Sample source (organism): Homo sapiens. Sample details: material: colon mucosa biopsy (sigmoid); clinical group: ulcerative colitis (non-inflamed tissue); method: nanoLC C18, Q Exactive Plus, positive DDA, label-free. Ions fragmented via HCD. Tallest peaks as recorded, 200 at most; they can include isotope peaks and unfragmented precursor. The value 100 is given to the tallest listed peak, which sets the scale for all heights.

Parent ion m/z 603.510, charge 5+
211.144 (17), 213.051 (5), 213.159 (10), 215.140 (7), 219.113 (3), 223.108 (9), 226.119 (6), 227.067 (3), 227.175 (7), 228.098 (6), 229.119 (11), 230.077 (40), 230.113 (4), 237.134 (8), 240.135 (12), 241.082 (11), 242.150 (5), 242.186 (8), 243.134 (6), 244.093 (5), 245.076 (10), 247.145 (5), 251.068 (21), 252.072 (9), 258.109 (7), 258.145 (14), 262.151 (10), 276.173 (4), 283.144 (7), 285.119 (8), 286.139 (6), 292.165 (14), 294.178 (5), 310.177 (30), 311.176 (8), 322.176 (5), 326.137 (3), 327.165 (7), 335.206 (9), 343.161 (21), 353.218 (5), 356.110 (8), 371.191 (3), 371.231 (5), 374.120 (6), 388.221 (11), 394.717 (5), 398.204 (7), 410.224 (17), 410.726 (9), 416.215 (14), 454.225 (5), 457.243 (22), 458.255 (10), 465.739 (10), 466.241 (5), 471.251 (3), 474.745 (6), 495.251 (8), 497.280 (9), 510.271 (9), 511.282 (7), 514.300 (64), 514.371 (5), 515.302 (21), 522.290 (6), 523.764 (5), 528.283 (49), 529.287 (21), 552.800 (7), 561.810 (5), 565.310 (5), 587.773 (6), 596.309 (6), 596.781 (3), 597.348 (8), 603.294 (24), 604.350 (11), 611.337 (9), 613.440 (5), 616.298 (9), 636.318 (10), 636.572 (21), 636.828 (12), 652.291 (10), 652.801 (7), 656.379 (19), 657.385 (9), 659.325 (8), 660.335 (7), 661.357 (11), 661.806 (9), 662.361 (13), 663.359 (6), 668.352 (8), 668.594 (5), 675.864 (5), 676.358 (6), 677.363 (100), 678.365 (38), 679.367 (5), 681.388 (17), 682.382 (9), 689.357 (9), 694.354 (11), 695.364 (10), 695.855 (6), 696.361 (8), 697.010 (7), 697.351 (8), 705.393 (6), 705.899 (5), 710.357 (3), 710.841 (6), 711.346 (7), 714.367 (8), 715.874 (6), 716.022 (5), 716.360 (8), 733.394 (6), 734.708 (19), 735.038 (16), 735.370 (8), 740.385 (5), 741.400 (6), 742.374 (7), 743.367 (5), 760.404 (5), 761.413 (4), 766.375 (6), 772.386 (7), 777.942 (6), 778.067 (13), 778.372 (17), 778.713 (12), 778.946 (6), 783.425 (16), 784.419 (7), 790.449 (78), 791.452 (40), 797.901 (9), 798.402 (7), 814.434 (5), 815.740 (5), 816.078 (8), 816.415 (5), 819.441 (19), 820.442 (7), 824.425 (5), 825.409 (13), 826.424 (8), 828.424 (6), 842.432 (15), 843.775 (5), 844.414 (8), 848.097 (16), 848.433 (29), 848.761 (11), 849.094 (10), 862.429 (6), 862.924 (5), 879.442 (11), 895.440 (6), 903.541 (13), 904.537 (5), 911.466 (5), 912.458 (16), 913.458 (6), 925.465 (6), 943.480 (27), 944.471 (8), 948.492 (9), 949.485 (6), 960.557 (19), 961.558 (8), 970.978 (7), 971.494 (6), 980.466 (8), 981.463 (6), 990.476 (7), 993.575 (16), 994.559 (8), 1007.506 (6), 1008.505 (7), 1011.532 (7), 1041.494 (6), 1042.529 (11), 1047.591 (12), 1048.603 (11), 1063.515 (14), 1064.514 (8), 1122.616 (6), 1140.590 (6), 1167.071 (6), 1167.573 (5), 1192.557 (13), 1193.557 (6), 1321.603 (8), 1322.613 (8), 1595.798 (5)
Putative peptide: NDIKPIWQRPSKEVEEDEYKAFYK selected as M+1
Assignment confidence: strong
Modified residues: none | Elemental formula: C138H206N34O42 | Protein match: Endoplasmin (HSP90B1, P14625) | Position in protein: 337-360 | Neutral mass: 3012.514 Da (M+1 peak)
Fragment assignments: 528.283 [y4], 230.077 [b2], 310.177 [y2], 848.433 [y20^3 iso1], 457.243 [y3], 343.161 [b3], 529.287 [y4 iso1], 656.379 [y5], 819.441 [y6], 681.388 [b6], 410.224 [y6^2], 848.097 [y20^3], 292.165 [y2-18], 1063.515 [y8], 1192.557 [y9], 848.761 [y20^3 iso2], 849.094 [y20^3 iso3], 465.739 [y7-18^2], 652.291 [y10-18^2], 410.726 [y6^2 iso1], 948.492 [y7], 510.271 [y4-18], 657.385 [y5 iso1], 1064.514 [y8 iso1], 716.360 [y17^3 iso1], 356.110 [int(EED-18)], 1321.603 [y10], 1322.613 [y10 iso1], 816.078 [y19^3 iso1], 668.352 [b11^2], 820.442 [y6 iso1], 652.801 [y10-17^2], 711.346 [y11^2 iso1], 710.841 [y11^2], 374.120 [int(EED)], 1193.557 [y9 iso1], 474.745 [y7^2], 587.773 [y9-18^2], 716.022 [y17^3], 816.415 [y19^3 iso2], 466.241 [y7-18^2 iso1], 454.225 [b4-17], 213.051 [b2-17], 815.740 [y19^3], 596.781 [y9^2], 471.251 [b4], 326.137 [b3-17]